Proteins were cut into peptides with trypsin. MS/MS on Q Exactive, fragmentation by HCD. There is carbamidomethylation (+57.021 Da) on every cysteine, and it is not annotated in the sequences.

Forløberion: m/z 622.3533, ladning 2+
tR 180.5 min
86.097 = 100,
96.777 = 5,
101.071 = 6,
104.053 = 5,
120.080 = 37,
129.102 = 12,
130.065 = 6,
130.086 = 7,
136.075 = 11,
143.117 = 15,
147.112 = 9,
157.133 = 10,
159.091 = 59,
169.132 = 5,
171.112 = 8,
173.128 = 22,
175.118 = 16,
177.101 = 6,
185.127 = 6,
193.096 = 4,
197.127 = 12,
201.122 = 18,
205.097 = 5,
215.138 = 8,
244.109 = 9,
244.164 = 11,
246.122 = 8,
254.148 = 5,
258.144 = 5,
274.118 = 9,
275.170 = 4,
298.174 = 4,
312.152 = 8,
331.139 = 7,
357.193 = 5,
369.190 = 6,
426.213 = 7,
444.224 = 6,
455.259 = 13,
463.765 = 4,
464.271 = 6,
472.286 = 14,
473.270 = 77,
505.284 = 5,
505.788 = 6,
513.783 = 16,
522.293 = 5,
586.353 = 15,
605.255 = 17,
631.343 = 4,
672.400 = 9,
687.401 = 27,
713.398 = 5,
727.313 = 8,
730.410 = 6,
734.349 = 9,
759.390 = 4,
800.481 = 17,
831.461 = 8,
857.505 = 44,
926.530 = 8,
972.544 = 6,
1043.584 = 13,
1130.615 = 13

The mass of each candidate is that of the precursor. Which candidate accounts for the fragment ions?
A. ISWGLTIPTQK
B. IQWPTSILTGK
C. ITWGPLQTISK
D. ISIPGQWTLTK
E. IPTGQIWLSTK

A = ISWGLTIPTQK. Looking at matched b and y ions, we get 12 for A, 2 for B, 3 for C, 5 for D and 2 for E.

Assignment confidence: high, 99%
Identified fragments: 86.10 = imm L/I, 473.27 = y4, 159.09 = imm W, 857.51 = y8, 687.40 = y6, 173.13 = a2, 201.12 = b2, 800.48 = y7, 513.78 = y9-NH3++, 143.12 = int. GL-CO, 586.35 = y5, 455.26 = y4-H2O, 1043.58 = y9, 1130.62 = y10, 129.10 = y1-H2O, 197.13 = int. LT-H2O, 244.11 = int. WG, 274.12 = int. SW, 147.11 = y1, 171.11 = int. GL, 215.14 = int. LT, 246.12 = int. SW-CO, 331.14 = int. SWG, 426.21 = b4-H2O, 130.09 = y1-NH3, 101.07 = imm Q, 369.19 = b3-H2O, 444.22 = b4, 357.19 = int. WGL, 258.14 = y2-NH3, 522.29 = y9++, 275.17 = y2